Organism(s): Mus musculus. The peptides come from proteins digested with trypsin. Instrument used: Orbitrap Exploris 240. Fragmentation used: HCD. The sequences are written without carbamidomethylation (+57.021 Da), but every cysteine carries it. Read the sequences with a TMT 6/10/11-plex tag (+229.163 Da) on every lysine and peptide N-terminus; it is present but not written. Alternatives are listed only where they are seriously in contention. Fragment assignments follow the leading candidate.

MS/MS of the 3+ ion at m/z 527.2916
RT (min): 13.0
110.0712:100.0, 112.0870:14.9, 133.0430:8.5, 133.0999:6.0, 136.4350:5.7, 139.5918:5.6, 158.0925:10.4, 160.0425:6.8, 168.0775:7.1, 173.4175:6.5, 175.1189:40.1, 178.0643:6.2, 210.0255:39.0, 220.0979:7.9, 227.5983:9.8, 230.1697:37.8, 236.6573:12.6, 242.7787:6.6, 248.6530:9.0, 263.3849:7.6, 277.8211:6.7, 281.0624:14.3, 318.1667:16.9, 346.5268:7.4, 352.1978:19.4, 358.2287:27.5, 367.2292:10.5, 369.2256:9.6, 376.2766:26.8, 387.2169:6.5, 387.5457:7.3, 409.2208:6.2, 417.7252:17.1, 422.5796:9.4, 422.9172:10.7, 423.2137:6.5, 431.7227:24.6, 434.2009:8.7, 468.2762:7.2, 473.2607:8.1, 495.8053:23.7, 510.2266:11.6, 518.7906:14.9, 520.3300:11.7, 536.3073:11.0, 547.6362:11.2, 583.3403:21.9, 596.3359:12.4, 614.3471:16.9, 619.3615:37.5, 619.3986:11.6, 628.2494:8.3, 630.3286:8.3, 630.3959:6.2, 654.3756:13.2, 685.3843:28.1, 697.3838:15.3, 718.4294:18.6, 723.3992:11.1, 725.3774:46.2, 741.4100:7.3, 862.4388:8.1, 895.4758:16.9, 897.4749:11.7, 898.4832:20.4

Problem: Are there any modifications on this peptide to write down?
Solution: No, there is none to report.

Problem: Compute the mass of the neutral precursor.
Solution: 1578.853 Da, found by subtracting 1.00728 from the m/z and multiplying the difference by 3.

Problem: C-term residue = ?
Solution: That is lysine (K).

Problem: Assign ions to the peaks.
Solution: 110.0712 [imm H] | 725.3774 [b4+] | 230.1697 [tag ion] | 619.3615 [y3+] | 376.2766 [y1+] | 431.7227 [b5++] | 718.4294 [y4+] | 697.3838 [a4+] | 596.3359 [b3+] | 367.2292 [b1+] | 862.4388 [b5+] | 468.2762 [b2+] | 423.2137 [b5-NH3++]

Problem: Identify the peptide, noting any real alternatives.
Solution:
#1 HTQEHVNEK (0.99)

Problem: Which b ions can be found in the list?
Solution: b1, b2, b3, b4 and b5.

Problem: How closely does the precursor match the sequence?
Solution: Calculated m/z: 527.2913; error: +0.6 ppm.

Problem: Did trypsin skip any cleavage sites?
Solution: None present.

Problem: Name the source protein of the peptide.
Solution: Calpastatin (Cast, P51125), residues 22 to 30.